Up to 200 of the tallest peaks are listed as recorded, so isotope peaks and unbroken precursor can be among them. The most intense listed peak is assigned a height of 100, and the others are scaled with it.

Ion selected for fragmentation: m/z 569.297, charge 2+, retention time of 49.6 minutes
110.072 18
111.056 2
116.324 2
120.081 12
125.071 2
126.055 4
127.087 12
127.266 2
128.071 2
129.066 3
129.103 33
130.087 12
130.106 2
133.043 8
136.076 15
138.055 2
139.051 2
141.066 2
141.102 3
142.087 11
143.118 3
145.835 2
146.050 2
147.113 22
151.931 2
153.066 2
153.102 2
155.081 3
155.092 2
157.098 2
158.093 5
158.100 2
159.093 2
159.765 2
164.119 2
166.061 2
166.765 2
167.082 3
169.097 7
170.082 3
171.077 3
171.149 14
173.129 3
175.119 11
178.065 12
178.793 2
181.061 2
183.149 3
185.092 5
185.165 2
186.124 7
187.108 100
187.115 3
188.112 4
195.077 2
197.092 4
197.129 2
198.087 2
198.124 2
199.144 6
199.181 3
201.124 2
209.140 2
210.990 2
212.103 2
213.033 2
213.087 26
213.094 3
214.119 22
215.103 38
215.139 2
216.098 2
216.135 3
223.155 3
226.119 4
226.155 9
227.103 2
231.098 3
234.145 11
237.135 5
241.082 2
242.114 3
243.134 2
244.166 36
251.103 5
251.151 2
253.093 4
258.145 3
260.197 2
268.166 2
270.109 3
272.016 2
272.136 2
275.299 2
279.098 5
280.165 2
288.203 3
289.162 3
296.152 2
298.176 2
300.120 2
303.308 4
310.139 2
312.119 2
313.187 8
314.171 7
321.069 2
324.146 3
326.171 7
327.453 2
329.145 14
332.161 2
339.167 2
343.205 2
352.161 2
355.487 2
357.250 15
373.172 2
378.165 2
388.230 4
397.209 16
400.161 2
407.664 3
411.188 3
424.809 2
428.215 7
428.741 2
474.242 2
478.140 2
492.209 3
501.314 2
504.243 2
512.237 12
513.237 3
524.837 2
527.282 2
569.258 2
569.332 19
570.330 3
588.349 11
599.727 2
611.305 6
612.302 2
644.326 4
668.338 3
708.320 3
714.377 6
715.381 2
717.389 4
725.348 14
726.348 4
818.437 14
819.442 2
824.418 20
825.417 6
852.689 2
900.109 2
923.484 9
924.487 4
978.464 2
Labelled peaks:
- a2, 187.108
- b2, 215.103
- y1-H2O, 129.103
- y1, 147.113
- y7, 824.418
- y3, 397.209
- Imm-Y, 136.076
- int NVD, 329.145
- y6, 725.348
- y4, 512.237
- y1-NH3, 130.087
- y2, 234.145
- y8, 923.484
- int VVN, 313.187
- b3, 314.171
- int VNVD, 428.215
- y5, 611.305
- y7 isotope, 825.417
- y6 isotope, 726.348
- y8 isotope, 924.487
- b2-H2O, 197.092
- a2 isotope, 188.112
- y4 isotope, 513.237
- y6-NH3, 708.320
- int NVDY, 492.209
- y2-H2O, 216.135
- y1-H2O isotope, 130.106
- b5, 527.282
- int VDY, 378.165
Likeliest peptide: DVVVNVDYSK (prob. 0.99)
PTMs: none | Intensity explained: 41% | Backbone bonds with an ion: 8 of 9 | Source protein: Solute carrier family 12 member 2 (Slc12a2, P55012) | Protein's organism: Mus musculus | Observed mass: 1136.579 Da | Order taken from the database: D1-V2

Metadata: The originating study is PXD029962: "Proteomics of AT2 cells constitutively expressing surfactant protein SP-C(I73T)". Sample species: Mus musculus. Experimental condition: strain: C57BL/6J; material: isolated lung alveolar type 2 cells; genotype: Sftpc I73T knock-in (I73T/CreERT). Peptides were produced with trypsin as the protease. The instrument in this experiment was Q Exactive HF; ions were fragmented by HCD.